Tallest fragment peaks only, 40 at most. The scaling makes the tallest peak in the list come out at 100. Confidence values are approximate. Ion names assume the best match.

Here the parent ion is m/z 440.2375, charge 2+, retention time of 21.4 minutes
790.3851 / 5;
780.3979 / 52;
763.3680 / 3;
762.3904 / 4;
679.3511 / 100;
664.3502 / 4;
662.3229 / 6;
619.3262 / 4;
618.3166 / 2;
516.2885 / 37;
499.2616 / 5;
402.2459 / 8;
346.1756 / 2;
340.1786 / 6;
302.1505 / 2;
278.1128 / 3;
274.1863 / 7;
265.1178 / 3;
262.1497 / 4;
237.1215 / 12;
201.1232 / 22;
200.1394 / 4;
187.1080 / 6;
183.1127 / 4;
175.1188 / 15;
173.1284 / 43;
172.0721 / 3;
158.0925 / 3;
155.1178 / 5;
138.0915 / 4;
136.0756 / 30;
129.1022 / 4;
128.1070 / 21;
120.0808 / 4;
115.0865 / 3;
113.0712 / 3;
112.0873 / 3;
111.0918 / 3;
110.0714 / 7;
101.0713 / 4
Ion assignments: 101.0713 -> Q immonium; 112.0873 -> R-NH3 immonium; 136.0756 -> Y immonium; 158.0925 -> y1-NH3; 173.1284 -> a2; 175.1188 -> y1; 183.1127 -> b2-H2O; 201.1232 -> b2; 237.1215 -> internal TY-CO; 265.1178 -> internal TY; 274.1863 -> y2; 278.1128 -> internal YN; 340.1786 -> y5^2+; 346.1756 -> b3-H2O; 402.2459 -> y3; 499.2616 -> y4-NH3; 516.2885 -> y4; 662.3229 -> y5-NH3; 679.3511 -> y5; 762.3904 -> y6-H2O; 763.3680 -> y6-NH3; 780.3979 -> y6
Best hit: VTYNQVR (prob. 99%)
Modifications: none
Chemical formula: C38H62N12O12
Error: -0.6 ppm
Explained intensity: 81%
Bond coverage: 6 of 6
Residues whose order the peaks leave open: none

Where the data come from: The specimen is from Toxoplasma gondii RH. The study sought to identify conoid-associated proteins in Toxoplasma gondii tachyzoites by proximity biotinylation (BioID). Three apical bait proteins (SAS6L, RNG2, MORN3) were fused to the biotin ligase BirA*, and streptavidin-enriched proteins were compared with those from the untagged parental line by label-free spectral counting. Recorded for this sample: strain: RH Δku80 TATi; material: tachyzoites; treatment: biotin; dose: 150 µM; time: 24 h; medium: ED1 medium in human foreskin fibroblasts; extract: streptavidin pulldown. The digesting enzyme was trypsin. The experiment used Q Exactive as its mass spectrometer.